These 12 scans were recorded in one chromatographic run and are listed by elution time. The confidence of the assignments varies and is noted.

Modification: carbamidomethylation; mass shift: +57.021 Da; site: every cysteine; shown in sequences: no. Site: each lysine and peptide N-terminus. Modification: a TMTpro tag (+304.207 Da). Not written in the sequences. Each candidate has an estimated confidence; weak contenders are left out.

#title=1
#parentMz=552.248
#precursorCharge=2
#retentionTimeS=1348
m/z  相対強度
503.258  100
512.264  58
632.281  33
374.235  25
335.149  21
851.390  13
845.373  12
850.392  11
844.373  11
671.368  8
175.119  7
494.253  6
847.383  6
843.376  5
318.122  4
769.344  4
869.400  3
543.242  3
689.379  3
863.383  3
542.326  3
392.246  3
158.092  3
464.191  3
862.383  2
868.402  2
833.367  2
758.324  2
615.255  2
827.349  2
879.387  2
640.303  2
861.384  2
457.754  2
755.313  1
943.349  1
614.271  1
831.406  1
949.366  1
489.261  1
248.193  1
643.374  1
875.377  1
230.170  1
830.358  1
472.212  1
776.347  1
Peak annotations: nothing assigned
Peptide: unknown

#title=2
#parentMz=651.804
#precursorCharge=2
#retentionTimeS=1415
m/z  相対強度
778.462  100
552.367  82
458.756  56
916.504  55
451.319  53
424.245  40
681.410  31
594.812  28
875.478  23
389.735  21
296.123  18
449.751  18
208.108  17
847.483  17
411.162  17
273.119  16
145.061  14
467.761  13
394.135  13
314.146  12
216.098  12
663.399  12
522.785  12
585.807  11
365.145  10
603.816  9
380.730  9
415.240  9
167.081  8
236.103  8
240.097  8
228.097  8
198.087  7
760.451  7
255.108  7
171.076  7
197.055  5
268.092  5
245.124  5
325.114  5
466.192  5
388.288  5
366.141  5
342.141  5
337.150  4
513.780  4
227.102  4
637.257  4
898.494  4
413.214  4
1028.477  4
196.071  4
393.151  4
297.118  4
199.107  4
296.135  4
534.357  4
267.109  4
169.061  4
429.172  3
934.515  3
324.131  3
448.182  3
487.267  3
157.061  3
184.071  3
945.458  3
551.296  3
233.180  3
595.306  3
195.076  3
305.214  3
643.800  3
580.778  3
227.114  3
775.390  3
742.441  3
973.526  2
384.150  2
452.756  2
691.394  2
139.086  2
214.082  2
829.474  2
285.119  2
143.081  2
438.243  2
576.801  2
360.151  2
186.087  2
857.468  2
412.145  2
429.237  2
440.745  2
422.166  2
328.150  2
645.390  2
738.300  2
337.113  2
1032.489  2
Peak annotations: nothing assigned
Peptide: unidentified

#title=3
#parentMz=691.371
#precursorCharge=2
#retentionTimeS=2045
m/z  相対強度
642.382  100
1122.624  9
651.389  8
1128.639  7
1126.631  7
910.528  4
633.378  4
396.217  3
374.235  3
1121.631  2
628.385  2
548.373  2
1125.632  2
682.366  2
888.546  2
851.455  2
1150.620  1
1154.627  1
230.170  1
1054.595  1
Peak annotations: nothing assigned
Peptide: unidentified

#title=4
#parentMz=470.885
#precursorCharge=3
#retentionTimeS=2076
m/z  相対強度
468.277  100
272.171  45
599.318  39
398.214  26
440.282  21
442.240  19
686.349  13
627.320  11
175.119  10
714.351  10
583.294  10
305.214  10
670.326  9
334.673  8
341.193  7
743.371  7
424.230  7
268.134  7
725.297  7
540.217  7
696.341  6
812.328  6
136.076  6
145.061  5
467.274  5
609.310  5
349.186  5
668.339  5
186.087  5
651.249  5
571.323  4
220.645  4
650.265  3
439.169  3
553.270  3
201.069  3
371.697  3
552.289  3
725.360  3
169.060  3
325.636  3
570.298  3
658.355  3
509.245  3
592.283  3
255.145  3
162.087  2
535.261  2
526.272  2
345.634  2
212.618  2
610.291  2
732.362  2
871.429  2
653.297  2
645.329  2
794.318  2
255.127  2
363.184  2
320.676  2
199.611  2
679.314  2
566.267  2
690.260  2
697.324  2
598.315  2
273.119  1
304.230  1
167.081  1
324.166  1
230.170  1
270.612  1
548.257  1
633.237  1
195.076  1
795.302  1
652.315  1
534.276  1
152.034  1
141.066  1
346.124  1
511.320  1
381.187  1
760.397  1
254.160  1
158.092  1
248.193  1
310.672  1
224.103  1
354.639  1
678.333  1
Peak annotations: 136.076 -> imm(Y) | 145.061 -> int(SG) | 158.092 -> y1-17 | 175.119 -> y1 | 186.087 -> int(GQ) | 254.160 -> y2-18 | 255.145 -> y2-17 | 270.612 -> y4(2+) | 272.171 -> y2 | 273.119 -> int(SGQ) | 305.214 -> tag ion | 325.636 -> y5-18(2+) | 341.193 -> y3-98 | 354.639 -> y6-17(2+) | 439.169 -> y3 | 440.282 -> a1 | 442.240 -> y4-98 | 468.277 -> b1 | 540.217 -> y4 | 570.298 -> y5-98 | 571.323 -> a2 | 599.318 -> b2 | 627.320 -> y6-98 | 650.265 -> y5-18 | 651.249 -> y5-17 | 658.355 -> a3 | 668.339 -> b3-18 | 686.349 -> b3 | 714.351 -> y7-98 | 725.297 -> y6 | 725.360 -> b4-18 | 743.371 -> b4 | 794.318 -> y7-18 | 795.302 -> y7-17 | 812.328 -> y7 | 871.429 -> b5
Peptide: YMSGQTS[Phospho]PR
Conf.: secure

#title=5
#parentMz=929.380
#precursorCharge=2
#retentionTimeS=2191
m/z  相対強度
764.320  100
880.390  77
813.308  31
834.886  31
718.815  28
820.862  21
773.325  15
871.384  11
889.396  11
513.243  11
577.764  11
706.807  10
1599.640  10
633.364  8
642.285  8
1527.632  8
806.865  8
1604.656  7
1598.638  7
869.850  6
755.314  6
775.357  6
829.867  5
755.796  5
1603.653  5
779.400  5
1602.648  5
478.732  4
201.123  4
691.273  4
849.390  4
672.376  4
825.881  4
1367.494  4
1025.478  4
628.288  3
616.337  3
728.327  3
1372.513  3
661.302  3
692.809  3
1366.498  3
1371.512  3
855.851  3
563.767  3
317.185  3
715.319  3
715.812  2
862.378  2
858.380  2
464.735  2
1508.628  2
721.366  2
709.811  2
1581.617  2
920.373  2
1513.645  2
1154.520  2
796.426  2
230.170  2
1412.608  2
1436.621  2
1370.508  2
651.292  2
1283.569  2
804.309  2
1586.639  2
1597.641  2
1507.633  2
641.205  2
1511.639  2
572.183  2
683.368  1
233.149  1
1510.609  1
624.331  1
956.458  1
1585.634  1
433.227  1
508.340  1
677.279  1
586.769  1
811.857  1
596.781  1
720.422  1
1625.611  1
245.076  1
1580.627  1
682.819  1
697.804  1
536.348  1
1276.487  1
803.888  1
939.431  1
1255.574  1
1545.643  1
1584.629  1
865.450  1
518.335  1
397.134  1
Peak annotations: 233.149 -> y2 | 245.076 -> int(ED) | 513.243 -> b6-98(2+) | 518.335 -> b2 | 577.764 -> b7-98(2+) | 616.337 -> b3-17 | 633.364 -> b3 | 642.285 -> b8-98(2+) | 691.273 -> b8(2+) | 706.807 -> b9-98(2+) | 755.796 -> b9(2+) | 764.320 -> b10-98(2+) | 779.400 -> b4-17 | 796.426 -> b4 | 804.309 -> b10-18(2+) | 813.308 -> b10(2+) | 820.862 -> b11-98(2+) | 869.850 -> b11(2+) | 880.390 -> precursor-98(2+) | 920.373 -> precursor-18(2+) | 939.431 -> b5-17 | 956.458 -> b5 | 1025.478 -> b6-98 | 1154.520 -> b7-98 | 1283.569 -> b8-98 | 1412.608 -> b9-98 | 1527.632 -> b10-98 | 1625.611 -> b10
Peptide: GRDYCS[Phospho]EEEDIT
Conf.: secure

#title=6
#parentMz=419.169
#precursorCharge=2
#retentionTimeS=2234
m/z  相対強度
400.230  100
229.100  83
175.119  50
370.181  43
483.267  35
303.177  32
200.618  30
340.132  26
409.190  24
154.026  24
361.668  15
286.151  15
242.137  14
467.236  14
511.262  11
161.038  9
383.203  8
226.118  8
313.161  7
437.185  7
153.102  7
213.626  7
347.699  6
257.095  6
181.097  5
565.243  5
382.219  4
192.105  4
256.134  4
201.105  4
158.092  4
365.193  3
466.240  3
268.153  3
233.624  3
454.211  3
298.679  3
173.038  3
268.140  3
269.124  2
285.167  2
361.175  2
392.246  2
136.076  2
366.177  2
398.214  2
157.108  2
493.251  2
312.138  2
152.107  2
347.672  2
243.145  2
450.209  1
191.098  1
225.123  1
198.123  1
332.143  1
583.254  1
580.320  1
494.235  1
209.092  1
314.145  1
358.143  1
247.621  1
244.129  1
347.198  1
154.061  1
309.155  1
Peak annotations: nothing assigned
Peptide: not identified

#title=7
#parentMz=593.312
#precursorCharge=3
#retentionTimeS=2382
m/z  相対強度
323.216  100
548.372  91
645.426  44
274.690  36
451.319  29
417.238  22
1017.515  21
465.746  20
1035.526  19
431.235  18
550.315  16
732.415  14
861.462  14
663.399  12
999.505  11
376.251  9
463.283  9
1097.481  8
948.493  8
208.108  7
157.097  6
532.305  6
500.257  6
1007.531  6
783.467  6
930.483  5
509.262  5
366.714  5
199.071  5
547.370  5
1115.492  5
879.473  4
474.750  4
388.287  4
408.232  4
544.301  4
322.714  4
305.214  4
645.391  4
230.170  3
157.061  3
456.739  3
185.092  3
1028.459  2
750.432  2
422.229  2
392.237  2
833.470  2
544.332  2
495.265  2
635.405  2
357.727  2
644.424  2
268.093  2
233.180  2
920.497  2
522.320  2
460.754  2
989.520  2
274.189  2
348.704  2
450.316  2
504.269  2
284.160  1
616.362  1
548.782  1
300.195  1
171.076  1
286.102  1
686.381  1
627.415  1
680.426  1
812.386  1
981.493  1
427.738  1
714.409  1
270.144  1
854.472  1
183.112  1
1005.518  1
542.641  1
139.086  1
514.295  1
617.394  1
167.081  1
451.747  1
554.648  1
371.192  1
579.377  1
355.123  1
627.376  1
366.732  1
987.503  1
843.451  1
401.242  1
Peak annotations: 157.097 -> int(SP-28) | 167.081 -> int(SP-18) | 185.092 -> int(SP) | 274.690 -> y2(2+) | 305.214 -> tag ion | 323.216 -> y3(2+) | 357.727 -> y4-18(2+) | 366.732 -> y4(2+) | 376.251 -> b1 | 401.242 -> y5-18(2+) | 451.319 -> y1 | 463.283 -> b2 | 522.320 -> a3 | 532.305 -> b3-18 | 548.372 -> y2 | 550.315 -> b3 | 627.415 -> y3-18 | 635.405 -> a4 | 645.391 -> b4-18 | 645.426 -> y3 | 663.399 -> b4 | 732.415 -> b5-98 | 812.386 -> b5-18 | 861.462 -> b6-98 | 948.493 -> b7-98 | 1028.459 -> b7-18 | 1035.526 -> b8-98 | 1115.492 -> b8-18
Peptide: ASSLS[Phospho]ESSPPK
Conf.: favoured
Not ruled out: ASSLSES[Phospho]SPPK (outside chance); ASSLSESS[Phospho]PPK (outside chance)
These differ only in where the modification sits.

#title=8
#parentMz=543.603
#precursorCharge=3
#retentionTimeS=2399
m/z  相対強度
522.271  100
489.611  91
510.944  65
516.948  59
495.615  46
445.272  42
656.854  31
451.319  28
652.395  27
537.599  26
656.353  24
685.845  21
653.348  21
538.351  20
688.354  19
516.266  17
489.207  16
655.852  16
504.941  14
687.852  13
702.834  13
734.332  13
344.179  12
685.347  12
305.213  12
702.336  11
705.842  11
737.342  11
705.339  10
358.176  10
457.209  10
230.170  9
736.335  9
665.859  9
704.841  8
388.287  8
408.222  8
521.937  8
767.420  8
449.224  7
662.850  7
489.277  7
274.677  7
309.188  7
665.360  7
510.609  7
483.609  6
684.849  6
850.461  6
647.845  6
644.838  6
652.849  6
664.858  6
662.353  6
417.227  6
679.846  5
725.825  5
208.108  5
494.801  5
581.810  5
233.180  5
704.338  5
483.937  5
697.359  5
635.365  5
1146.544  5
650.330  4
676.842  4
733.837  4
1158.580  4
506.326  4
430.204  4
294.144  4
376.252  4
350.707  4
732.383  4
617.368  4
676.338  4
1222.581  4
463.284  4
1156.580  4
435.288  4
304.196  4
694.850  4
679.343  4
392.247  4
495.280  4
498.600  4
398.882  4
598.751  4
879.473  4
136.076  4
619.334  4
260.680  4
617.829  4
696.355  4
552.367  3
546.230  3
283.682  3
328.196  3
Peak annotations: 274.677 -> b2(2+) | 305.213 -> tag ion | 309.188 -> b3-98(2+) | 358.176 -> b3(2+) | 392.247 -> b1 | 451.319 -> y1 | 489.207 -> b5(2+) | 510.944 -> precursor-98(3+) | 522.271 -> precursor-64(3+) | 537.599 -> precursor-18(3+) | 538.351 -> y2 | 546.230 -> b6(2+) | 617.368 -> b3-98 | 635.365 -> y3-17 | 652.395 -> y3 | 767.420 -> y4 | 850.461 -> y5-64
Peptide: SRS[Phospho]M[Oxidation]DNSK
Conf.: probable

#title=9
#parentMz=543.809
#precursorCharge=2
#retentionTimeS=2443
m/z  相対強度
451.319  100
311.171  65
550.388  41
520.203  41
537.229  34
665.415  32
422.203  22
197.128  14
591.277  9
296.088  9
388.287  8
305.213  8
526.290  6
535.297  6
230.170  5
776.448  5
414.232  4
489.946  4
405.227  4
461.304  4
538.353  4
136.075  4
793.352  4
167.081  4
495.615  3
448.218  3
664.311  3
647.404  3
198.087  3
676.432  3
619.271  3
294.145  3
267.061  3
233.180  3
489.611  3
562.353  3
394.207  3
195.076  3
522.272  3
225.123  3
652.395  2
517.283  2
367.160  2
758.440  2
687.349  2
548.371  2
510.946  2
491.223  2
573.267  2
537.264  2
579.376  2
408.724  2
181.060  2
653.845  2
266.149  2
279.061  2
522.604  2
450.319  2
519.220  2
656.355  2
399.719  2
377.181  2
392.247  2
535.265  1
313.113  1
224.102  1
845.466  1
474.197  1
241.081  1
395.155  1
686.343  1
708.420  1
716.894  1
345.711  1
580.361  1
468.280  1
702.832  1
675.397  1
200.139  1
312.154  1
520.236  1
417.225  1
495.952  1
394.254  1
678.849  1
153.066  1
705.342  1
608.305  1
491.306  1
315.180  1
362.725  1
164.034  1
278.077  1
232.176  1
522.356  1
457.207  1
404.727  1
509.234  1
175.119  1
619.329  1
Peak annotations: nothing assigned
Peptide: unknown

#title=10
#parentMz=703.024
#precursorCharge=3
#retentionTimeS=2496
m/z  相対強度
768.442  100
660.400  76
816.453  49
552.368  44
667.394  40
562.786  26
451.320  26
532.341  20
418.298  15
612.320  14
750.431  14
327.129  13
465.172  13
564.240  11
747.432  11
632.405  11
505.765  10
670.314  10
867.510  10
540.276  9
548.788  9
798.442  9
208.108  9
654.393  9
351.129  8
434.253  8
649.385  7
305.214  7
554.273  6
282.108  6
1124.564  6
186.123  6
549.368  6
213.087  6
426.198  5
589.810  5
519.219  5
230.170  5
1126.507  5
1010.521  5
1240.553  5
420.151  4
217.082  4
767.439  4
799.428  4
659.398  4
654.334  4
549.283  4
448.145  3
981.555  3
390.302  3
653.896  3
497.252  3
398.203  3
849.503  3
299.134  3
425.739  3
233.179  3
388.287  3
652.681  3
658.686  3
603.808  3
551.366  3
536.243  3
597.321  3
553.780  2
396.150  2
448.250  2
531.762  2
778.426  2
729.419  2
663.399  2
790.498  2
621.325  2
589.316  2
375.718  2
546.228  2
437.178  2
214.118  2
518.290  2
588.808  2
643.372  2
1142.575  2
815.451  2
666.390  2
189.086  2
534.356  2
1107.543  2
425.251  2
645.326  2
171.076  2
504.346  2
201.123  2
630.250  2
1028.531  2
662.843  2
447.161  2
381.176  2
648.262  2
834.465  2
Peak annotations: 186.123 -> int(NV-28) | 189.086 -> int(TD-28) | 201.123 -> int(VT) | 213.087 -> int(PD) | 214.118 -> int(NV) | 217.082 -> int(TD) | 305.214 -> tag ion | 327.129 -> int(PDN) | 375.718 -> y4-18(2+) | 390.302 -> a1 | 418.298 -> b1 | 425.251 -> y5-18(2+) | 426.198 -> int(PDNV) | 451.320 -> y1 | 504.346 -> a2 | 532.341 -> b2 | 534.356 -> y2-18 | 540.276 -> y7-17(2+) | 548.788 -> y7(2+) | 552.368 -> y2 | 588.808 -> y8-17(2+) | 589.316 -> y8-17(2+) 13C | 597.321 -> y8(2+) | 632.405 -> a3 | 643.372 -> b3-17 | 649.385 -> y3-18 | 660.400 -> b3 | 667.394 -> y3 | 729.419 -> b4-18 | 747.432 -> b4 | 750.431 -> y4-18 | 768.442 -> y4 | 816.453 -> b5-98 | 849.503 -> y5-18 | 867.510 -> y5 | 981.555 -> y6 | 1028.531 -> b7-98 | 1126.507 -> b7 | 1142.575 -> b8-98 | 1240.553 -> b8
Peptide: LNQSS[Phospho]PDNVTDTK
Conf.: secure

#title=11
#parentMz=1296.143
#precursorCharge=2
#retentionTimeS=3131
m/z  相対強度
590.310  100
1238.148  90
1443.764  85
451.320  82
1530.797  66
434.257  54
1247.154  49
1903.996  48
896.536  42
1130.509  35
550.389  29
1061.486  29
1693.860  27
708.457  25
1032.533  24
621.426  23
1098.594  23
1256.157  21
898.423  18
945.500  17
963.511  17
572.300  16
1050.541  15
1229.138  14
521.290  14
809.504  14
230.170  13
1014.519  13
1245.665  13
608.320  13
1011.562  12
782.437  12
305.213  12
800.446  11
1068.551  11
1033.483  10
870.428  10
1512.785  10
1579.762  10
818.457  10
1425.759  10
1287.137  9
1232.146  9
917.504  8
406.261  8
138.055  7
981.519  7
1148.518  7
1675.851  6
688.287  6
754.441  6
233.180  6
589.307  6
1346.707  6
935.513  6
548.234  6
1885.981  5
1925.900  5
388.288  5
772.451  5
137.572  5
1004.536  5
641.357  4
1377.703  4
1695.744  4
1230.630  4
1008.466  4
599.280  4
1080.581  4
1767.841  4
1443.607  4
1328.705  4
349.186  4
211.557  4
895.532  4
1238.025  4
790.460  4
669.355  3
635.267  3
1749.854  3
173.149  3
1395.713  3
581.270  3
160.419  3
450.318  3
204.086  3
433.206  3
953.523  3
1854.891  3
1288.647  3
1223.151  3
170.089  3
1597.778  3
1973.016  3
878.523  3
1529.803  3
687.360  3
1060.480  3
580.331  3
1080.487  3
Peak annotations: 305.213 -> tag ion | 406.261 -> a1 | 433.206 -> int(SPTF) | 434.257 -> b1 | 451.320 -> y1 | 521.290 -> b2 | 548.234 -> int(PTFSD) | 550.389 -> y2 | 590.310 -> b3-98 | 621.426 -> y3 | 635.267 -> int(PTFSDS) | 687.360 -> b4-98 | 688.287 -> b3 | 708.457 -> y4 | 800.446 -> b5-98 | 809.504 -> y5 | 870.428 -> a5 | 878.523 -> y6-18 | 896.536 -> y6 | 898.423 -> b5 | 963.511 -> b6-98 | 1011.562 -> y7 | 1050.541 -> b7-98 | 1061.486 -> b6 | 1080.581 -> y8-18 | 1098.594 -> y8 | 1130.509 -> b7-18 | 1148.518 -> b7 | 1245.665 -> y9 | 1247.154 -> precursor-98(2+) | 1287.137 -> precursor-18(2+) | 1328.705 -> y10-18 | 1346.707 -> y10 | 1395.713 -> b10-98 | 1425.759 -> y11-18 | 1443.764 -> y11 | 1512.785 -> y12-18 | 1530.797 -> y12 | 1597.778 -> b12-98 | 1675.851 -> y13-18 | 1693.860 -> y13 | 1695.744 -> b12 | 1885.981 -> y15-18 | 1903.996 -> y15 | 1973.016 -> y16-98
Peptide: ESS[Phospho]PLYSPTFSDSTSAVK
Conf.: secure

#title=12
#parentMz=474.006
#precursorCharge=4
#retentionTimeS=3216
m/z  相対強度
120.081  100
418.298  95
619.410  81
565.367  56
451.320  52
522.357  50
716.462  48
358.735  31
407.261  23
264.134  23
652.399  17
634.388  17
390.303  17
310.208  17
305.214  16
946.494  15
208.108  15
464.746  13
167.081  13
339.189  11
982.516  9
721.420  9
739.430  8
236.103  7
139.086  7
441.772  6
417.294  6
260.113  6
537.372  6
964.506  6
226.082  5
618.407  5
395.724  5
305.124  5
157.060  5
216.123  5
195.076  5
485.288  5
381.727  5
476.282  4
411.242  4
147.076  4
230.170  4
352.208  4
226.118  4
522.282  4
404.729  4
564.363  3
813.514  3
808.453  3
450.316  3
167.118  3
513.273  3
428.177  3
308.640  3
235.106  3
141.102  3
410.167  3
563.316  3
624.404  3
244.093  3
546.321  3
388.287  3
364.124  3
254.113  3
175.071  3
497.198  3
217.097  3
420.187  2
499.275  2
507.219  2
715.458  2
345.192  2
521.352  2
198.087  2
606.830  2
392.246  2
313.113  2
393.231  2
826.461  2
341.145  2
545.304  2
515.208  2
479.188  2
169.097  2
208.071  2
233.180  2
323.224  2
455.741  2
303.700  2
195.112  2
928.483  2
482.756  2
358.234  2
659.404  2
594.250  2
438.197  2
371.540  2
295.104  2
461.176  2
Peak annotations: 120.081 -> imm(F) | 141.102 -> int(PA-28) | 147.076 -> int(SS-28) | 157.060 -> int(SS-18) | 167.118 -> int(PP-28) | 169.097 -> int(PA) | 175.071 -> int(SS) | 195.112 -> int(PP) | 217.097 -> int(FS-18) | 235.106 -> int(FS) | 305.214 -> tag ion | 310.208 -> y3(2+) | 358.735 -> y4(2+) | 390.303 -> a1 | 407.261 -> y5(2+) | 418.298 -> b1 | 441.772 -> y6-98(2+) | 451.320 -> y1 | 485.288 -> y7-98(2+) | 522.357 -> y2 | 537.372 -> a2 | 565.367 -> b2 | 619.410 -> y3 | 624.404 -> a3 | 634.388 -> b3-18 | 652.399 -> b3 | 716.462 -> y4 | 721.420 -> b4-18 | 739.430 -> b4 | 808.453 -> b5-18 | 813.514 -> y5 | 826.461 -> b5 | 982.516 -> b7-98
Peptide: LFSSSSS[Phospho]PPPAK
Conf.: probable

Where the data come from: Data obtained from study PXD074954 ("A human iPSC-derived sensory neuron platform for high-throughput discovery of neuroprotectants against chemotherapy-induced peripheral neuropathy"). Sample origin: Homo sapiens. The digesting enzyme was trypsin. Acquisition details: instrument Orbitrap Ascend, fragmentation HCD.